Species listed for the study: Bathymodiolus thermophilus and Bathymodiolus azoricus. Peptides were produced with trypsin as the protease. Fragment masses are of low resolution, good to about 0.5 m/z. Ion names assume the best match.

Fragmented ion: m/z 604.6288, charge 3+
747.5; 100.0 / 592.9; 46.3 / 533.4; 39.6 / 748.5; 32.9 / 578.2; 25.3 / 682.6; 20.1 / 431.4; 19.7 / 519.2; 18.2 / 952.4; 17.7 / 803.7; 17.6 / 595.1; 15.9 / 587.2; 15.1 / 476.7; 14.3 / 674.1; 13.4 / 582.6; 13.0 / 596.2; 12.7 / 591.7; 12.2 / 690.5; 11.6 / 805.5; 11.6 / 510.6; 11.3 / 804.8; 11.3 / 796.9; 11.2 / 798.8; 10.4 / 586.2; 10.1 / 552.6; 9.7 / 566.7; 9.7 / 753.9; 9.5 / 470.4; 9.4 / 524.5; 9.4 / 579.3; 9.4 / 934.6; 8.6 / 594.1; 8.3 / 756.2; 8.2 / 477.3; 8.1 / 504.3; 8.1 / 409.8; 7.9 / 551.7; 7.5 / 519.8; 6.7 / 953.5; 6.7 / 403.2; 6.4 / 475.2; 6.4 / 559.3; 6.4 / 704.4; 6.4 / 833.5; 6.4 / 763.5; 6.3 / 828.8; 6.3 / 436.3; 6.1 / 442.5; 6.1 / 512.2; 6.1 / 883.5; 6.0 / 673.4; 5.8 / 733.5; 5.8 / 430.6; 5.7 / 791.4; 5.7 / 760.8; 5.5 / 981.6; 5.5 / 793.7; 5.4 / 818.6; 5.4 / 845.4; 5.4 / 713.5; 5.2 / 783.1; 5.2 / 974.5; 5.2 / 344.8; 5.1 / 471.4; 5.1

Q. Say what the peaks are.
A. y6 690.5 | y7 +G 747.5 | y9 +NI 974.5 | y12 2+ +FNQ 682.6 | y13 2+ +F 756.2 | y14 2+ +A 791.4 | b8 952.4 | b8 2+ 476.7 | b9 2+ +I 533.4 | b5-H2O 578.2 | b5-H2O isotope 579.3 | y7 isotope 748.5 | b8 isotope 953.5

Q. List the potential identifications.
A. ETAFFNQNIGSWNVGK
How sure: very strong, 99%

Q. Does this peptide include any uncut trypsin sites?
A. The peptide contains none.